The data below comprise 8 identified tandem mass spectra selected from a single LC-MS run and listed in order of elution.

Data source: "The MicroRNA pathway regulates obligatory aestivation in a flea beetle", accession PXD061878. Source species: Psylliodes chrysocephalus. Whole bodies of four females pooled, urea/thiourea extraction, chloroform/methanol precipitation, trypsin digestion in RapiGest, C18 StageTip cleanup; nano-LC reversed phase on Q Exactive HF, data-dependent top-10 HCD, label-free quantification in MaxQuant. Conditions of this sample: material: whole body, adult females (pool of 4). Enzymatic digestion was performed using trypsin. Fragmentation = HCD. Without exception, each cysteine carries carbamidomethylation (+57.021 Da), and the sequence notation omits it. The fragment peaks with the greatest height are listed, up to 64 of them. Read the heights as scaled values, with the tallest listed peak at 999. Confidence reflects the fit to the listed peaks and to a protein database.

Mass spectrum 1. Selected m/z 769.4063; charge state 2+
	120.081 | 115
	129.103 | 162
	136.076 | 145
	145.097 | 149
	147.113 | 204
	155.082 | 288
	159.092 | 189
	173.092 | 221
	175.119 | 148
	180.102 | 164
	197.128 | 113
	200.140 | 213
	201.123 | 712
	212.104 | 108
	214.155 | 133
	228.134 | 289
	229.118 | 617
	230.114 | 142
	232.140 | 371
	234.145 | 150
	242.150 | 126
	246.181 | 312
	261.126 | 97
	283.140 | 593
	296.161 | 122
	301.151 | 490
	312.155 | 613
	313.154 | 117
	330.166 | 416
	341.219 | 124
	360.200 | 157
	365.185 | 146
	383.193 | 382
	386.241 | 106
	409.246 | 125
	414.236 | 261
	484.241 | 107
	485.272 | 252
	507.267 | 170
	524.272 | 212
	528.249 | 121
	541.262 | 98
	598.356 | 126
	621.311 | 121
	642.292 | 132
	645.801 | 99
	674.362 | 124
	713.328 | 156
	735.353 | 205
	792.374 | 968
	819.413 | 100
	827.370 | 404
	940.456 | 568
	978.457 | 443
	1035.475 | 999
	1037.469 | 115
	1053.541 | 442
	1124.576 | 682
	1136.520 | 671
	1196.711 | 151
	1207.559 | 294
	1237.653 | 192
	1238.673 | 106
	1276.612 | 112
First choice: ATQIAILNANYMSK
Confidence: very strong, 99%
Error: +0.7 ppm
Protein: Glycine cleavage system P protein (PSYICH_LOCUS14010, A0A9P0GHQ2)
Fragment matches: y1-18 = 129.103, imm(Y) = 136.076, a2 = 145.097, y1 = 147.113, b2-18 = 155.082, b2 = 173.092, y2 = 234.145, b3-18 = 283.140, b3 = 301.151, internal-ILN = 341.219, y3 = 365.185, a4 = 386.241, b4 = 414.236, b5 = 485.272, y4 = 528.249, b6 = 598.356, y5 = 642.292, y12-18^2 = 674.362, y6 = 713.328, y7 = 827.370, y8 = 940.456, y9 = 1053.541, y10 = 1124.576, y11 = 1237.653

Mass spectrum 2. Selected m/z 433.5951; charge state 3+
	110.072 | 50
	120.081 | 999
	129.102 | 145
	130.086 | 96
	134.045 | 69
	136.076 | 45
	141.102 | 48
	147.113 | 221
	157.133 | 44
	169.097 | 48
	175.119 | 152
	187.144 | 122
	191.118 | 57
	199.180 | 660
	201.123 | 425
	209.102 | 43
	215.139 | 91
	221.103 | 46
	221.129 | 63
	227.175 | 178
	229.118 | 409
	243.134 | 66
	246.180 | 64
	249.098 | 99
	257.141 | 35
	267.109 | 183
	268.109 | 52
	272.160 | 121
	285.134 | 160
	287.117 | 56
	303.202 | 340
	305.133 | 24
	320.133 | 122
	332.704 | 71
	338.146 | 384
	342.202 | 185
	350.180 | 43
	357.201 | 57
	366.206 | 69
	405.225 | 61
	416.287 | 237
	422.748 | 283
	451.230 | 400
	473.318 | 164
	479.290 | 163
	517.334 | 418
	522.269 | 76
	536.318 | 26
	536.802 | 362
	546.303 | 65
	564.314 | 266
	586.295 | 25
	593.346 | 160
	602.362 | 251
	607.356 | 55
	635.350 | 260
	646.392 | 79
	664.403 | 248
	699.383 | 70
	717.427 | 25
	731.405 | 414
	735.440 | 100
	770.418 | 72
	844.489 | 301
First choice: LLDLLEEGLKR
Confidence: very strong, 99%
Error: +2.2 ppm
Protein: Probable arginine--tRNA ligase, cytoplasmic (PSYICH_LOCUS12745, A0A9P0D8P0)
Fragment matches: y1 = 175.119, a2 = 199.180, b2 = 227.175, b3 = 342.202, y6-18^2 = 357.201, y6^2 = 366.206, y7^2 = 422.748, y4 = 473.318, y8^2 = 479.290, y9^2 = 536.802, y10^2 = 593.346, y5 = 602.362, y6 = 731.405, y7 = 844.489
Apparently also in the isolation window: EHALLAFTLGVK, charge 3, m/z 433.59; its peaks: y1 = 147.113, y2 = 246.180, b2 = 267.109, y3 = 303.202, b3 = 338.146, y4 = 416.287, b4 = 451.230, y5 = 517.334, b5 = 564.314, b6 = 635.350, y6 = 664.403, y7 = 735.440

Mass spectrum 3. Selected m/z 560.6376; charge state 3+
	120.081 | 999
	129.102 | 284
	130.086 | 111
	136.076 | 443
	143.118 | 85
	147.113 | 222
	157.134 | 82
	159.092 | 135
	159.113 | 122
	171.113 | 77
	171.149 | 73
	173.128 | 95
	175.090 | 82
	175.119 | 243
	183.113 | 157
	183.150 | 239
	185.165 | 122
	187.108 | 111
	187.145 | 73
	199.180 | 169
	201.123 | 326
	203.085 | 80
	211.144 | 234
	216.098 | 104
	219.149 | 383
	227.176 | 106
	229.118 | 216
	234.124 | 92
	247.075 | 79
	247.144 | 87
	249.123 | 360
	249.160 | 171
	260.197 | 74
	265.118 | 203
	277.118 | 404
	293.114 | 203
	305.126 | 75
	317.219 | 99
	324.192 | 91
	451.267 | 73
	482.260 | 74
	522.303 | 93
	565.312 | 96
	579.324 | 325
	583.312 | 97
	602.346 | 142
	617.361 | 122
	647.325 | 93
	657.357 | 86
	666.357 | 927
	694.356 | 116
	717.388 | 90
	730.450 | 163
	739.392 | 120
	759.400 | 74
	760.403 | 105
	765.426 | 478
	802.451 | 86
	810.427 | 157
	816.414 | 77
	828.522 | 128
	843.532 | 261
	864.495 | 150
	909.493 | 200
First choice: EVLSATSQVVSGALYR
Confidence: very strong, 99%
Error: +1.2 ppm
Protein: Cysteine proteinase (PSYICH_LOCUS10992, A0A9P0D6J4)
Fragment matches: imm(Y) = 136.076, y1 = 175.119, a2 = 201.123, internal-SGA = 216.098, b2 = 229.118, b3-18 = 324.192, y3 = 451.267, b5-18 = 482.260, y4 = 522.303, y5 = 579.324, b6-18 = 583.312, y6 = 666.357, y14-18^2 = 717.388, y7 = 765.426, b8 = 816.414, y8 = 864.495

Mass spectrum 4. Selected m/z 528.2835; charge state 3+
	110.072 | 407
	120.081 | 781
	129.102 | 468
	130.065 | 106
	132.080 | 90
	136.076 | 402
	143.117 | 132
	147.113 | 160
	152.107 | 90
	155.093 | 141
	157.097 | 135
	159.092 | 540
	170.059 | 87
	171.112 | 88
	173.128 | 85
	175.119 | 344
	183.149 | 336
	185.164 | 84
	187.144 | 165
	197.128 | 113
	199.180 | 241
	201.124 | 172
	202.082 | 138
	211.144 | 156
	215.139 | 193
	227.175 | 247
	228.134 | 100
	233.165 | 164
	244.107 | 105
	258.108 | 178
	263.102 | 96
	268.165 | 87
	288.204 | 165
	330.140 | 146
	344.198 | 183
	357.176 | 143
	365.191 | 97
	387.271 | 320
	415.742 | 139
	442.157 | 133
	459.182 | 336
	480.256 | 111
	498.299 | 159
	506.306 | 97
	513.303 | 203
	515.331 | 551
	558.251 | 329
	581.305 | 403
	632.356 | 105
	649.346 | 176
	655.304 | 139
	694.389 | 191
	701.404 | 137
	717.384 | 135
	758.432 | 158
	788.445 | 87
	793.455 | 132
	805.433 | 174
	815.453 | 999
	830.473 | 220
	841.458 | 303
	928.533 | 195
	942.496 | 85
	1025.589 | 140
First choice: SNQEVPLGGWQVIR
Confidence: very strong, 99%
Error: +1.5 ppm
Protein: Lamin (PSYICH_LOCUS3194, A0A9P0CK42)
Fragment matches: imm(W) = 159.092, y1 = 175.119, b2 = 202.082, internal-LGG = 228.134, internal-PLG = 268.165, y2 = 288.204, b3 = 330.140, internal-QEV = 357.176, y3 = 387.271, b4-17 = 442.157, b4 = 459.182, y4-17 = 498.299, y9^2 = 513.303, y4 = 515.331, b5 = 558.251, b6 = 655.304, y5 = 701.404, y6 = 758.432, y7 = 815.453, y8 = 928.533, y9 = 1025.589

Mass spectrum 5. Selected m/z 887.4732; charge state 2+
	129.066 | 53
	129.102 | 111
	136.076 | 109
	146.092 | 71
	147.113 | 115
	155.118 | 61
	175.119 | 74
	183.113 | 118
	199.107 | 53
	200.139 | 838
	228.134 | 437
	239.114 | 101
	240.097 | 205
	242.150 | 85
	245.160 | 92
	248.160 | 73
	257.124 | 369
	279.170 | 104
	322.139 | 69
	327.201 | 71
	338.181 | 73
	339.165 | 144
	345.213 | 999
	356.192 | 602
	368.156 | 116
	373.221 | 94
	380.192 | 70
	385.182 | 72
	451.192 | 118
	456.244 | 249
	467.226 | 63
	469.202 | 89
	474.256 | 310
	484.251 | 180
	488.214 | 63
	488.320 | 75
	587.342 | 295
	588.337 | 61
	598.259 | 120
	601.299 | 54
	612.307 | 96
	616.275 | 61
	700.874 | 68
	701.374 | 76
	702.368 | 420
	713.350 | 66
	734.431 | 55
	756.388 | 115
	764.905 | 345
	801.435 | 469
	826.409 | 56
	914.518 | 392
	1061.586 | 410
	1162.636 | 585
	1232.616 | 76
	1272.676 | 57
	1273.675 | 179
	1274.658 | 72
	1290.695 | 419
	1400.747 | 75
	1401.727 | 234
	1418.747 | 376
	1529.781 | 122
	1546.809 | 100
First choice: NLQQQTFIVDIEPTK
Confidence: very strong, 99%
Error: +0.6 ppm
Protein: UV excision repair protein RAD23 (PSYICH_LOCUS12371, A0A9P0D8S6)
Fragment matches: y1-18 = 129.102, y1 = 147.113, internal-PT = 199.107, a2 = 200.139, b2 = 228.134, internal-LQ = 242.150, y2 = 248.160, internal-QQ = 257.124, y3-18 = 327.201, b3-18 = 338.181, b3-17 = 339.165, y3 = 345.213, b3 = 356.192, internal-QQQ = 385.182, y4-18 = 456.244, b4-17 = 467.226, y4 = 474.256, b4 = 484.251, y5 = 587.342, b5 = 612.307, y12-18^2 = 700.874, y12-18^2 iso1 = 701.374, y6 = 702.368, y13-18^2 = 764.905, y7 = 801.435, y8 = 914.518, y9 = 1061.586, y10 = 1162.636, y11-18 = 1272.676, y11-17 = 1273.675, y11 = 1290.695, y12-18 = 1400.747, y12-17 = 1401.727, y12 = 1418.747, y13-17 = 1529.781, y13 = 1546.809

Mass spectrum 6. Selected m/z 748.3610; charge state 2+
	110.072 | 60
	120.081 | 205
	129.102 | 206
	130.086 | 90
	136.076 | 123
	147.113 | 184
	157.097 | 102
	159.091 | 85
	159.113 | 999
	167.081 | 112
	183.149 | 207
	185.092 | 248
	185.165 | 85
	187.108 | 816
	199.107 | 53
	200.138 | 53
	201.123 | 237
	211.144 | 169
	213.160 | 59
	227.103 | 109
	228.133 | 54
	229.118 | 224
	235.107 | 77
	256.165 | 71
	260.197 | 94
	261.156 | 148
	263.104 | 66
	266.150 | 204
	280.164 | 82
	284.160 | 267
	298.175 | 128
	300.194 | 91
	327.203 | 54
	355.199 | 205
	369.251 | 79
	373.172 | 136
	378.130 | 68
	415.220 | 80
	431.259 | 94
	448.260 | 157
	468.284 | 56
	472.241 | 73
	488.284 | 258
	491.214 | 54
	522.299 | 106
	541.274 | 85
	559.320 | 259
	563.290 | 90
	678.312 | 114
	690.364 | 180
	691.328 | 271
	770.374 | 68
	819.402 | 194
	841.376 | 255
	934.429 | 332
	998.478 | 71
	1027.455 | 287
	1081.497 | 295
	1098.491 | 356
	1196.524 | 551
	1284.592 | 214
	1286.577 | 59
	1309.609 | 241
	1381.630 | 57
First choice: SVIDFDEMAGGLNK
Confidence: very strong, 99%
Error: +3.3 ppm
Protein: Signal recognition particle 54 kDa protein (PSYICH_LOCUS643, A0A9P0G3W6)
Fragment matches: imm(F) = 120.081, y1-18 = 129.102, y1-17 = 130.086, y1 = 147.113, a2 = 159.113, internal-VI-28 = 185.165, b2 = 187.108, internal-LN-28 = 200.138, internal-ID-28 = 201.123, internal-VI = 213.160, internal-LN = 228.133, internal-ID = 229.118, internal-DF-28 = 235.107, y2 = 261.156, internal-DF = 263.104, b3 = 300.194, internal-DFD = 378.130, b4 = 415.220, y4 = 431.259, y5 = 488.284, internal-IDFD = 491.214, y6 = 559.320, y7 = 690.364, y8 = 819.402, y9 = 934.429, y10 = 1081.497, y11 = 1196.524, y12 = 1309.609

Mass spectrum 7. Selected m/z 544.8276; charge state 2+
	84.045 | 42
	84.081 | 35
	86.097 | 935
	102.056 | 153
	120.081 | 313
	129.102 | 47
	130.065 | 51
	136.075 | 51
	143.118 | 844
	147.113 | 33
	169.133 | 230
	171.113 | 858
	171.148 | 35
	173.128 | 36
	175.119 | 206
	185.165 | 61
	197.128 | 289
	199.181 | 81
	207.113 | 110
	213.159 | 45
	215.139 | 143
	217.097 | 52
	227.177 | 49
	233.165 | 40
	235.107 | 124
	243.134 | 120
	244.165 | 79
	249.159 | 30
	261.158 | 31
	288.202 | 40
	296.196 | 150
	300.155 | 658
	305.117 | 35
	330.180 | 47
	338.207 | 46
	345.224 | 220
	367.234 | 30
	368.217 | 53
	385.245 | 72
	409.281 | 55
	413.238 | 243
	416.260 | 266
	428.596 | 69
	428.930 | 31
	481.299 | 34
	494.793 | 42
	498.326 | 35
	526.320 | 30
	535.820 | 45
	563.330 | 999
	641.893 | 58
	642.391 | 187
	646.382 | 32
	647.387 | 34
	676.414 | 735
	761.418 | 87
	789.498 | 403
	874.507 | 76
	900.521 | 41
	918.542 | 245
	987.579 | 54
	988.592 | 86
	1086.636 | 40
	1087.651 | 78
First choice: GLELIFAGIR
Confidence: very strong, 99%
Error: +1.5 ppm
Protein: Endocuticle structural glycoprotein SgAbd-2 (PSYICH_LOCUS5810, A0A9P0CNA7)
Fragment matches: imm(E-18) = 84.045, imm(L/I) = 86.097, imm(E) = 102.056, imm(F) = 120.081, a2 = 143.118, b2 = 171.113, y1 = 175.119, internal-LI-28 = 199.181, internal-LE-28 = 215.139, internal-LI = 227.177, internal-IF-28 = 233.165, internal-LE = 243.134, internal-IF = 261.158, y2 = 288.202, b3 = 300.155, y3 = 345.224, a4 = 385.245, b4 = 413.238, y4 = 416.260, a5 = 498.326, b5 = 526.320, precursor-18^2 = 535.820, y5 = 563.330, y6 = 676.414, y7 = 789.498, y8-18 = 900.521, y8 = 918.542

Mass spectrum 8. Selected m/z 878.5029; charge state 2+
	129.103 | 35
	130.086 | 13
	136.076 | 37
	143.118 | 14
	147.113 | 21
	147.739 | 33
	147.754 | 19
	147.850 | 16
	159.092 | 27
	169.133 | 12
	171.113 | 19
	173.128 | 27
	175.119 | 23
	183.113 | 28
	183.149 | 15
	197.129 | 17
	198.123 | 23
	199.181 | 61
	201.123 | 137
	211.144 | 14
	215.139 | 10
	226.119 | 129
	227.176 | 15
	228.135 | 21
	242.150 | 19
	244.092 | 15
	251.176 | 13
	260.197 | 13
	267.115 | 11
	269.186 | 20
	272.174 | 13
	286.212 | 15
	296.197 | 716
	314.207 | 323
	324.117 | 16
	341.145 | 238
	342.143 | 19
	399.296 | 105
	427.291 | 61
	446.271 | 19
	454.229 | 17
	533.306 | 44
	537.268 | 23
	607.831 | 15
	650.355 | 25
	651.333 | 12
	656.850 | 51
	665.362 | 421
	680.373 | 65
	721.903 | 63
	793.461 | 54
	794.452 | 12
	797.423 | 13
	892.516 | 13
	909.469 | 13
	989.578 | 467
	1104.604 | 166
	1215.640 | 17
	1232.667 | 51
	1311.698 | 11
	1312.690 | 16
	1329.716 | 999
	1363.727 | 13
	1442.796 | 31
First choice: ISIIPQDPVLFSGTLR
Confidence: very strong, 99%
Error: -1.0 ppm
Fragment matches: internal-PV-28 = 169.133, a2 = 173.128, y1 = 175.119, b2-18 = 183.113, internal-IP-28 = 183.149, internal-PV = 197.129, internal-PQ-28 = 198.123, internal-II-28 = 199.181, b2 = 201.123, internal-IP = 211.144, internal-TL = 215.139, internal-PQ = 226.119, internal-II = 227.176, internal-QD = 244.092, a3 = 286.212, b3-18 = 296.197, b3 = 314.207, internal-PQD = 341.145, a4 = 399.296, b4 = 427.291, y4 = 446.271, internal-IPQD = 454.229, y5 = 533.306, internal-PQDPV = 537.268, y11-18^2 = 607.831, internal-PQDPVL = 650.355, y12-17^2 = 656.850, y12^2 = 665.362, y6 = 680.373, y13^2 = 721.903, y7 = 793.461, y9 = 989.578, y10 = 1104.604, y11-17 = 1215.640, y11 = 1232.667, y12-18 = 1311.698, y12-17 = 1312.690, y12 = 1329.716, y13 = 1442.796